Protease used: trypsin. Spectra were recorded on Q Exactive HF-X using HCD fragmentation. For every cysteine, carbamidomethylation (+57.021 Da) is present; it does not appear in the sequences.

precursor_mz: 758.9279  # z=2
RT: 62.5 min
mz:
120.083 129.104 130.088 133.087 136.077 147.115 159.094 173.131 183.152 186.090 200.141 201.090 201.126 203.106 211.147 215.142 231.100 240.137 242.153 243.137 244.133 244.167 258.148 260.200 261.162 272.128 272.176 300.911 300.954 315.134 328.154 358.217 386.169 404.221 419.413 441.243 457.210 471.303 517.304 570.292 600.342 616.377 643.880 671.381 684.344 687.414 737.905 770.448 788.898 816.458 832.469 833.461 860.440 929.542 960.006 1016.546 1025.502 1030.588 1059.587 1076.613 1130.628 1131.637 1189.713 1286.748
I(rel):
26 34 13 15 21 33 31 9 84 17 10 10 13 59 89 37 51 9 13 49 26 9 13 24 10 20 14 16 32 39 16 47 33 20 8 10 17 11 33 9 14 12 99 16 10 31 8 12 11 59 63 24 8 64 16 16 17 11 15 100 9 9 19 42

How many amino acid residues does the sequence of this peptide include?
Number of residues: 13.

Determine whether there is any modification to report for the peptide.
The answer is no.

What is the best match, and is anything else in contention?
TEPLFLEAVLQEK
Conf.: 0.99
Competing matches: -

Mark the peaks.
[(147.12, "y1"), (404.22, "y3"), (517.30, "y4"), (616.38, "y5"), (687.41, "y6"), (816.46, "y7"), (929.54, "y8"), (1076.61, "y9"), (1286.75, "y11"), (643.88, "y11²⁺"), (231.10, "b2"), (328.15, "b3"), (441.24, "b4"), (129.10, "y1-H2O"), (130.09, "y1-NH3"), (258.15, "y2-H2O"), (1059.59, "y9-NH3"), (203.11, "a2"), (183.15, "int(PL-CO)"), (201.09, "int(EA)"), (211.15, "int(PL)"), (215.14, "int(LE-CO)"), (242.15, "int(LQ)"), (243.14, "int(LE)"), (261.16, "int(LF)"), (358.22, "int(PLF)"), (471.30, "int(PLFL)"), (671.38, "int(PLFLEA)"), (120.08, "immonium F")]

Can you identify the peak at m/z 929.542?
m/z: 929.542 | Ion: y8 | Description: the last 8 residues (LEAVLQEK), charge 1+